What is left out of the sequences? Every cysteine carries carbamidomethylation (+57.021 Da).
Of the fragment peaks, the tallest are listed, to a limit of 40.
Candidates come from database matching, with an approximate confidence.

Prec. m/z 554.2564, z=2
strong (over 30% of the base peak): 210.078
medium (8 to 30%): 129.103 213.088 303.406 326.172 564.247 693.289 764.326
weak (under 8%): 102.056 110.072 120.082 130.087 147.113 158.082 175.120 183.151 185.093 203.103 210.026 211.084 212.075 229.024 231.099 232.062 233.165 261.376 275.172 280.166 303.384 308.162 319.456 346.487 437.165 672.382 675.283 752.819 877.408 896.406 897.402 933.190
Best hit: ETLAECEQK
Estimated confidence: 99%
Theoretical neutral mass: 1106.4914 Da
Precursor mass error: +6.2 ppm
Bond coverage: 6 of 8
Neutral mass: 1106.498 Da
Interpreted peaks: 764.326 [y6]; 129.103 [y1-H2O]; 326.172 [b3-H2O]; 693.289 [y5]; 213.088 [b2-H2O]; 564.247 [y4]; 877.408 [y7]; 147.113 [y1]; 275.172 [y2]; 203.103 [a2]; 231.099 [b2]; 675.283 [y5-H2O]; 102.056 [a1]; 130.087 [y1-NH3]

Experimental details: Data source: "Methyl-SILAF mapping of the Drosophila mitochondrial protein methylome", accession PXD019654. The sample was prepared from Drosophila melanogaster. The sample was digested using trypsin. Precursor fragmentation: HCD.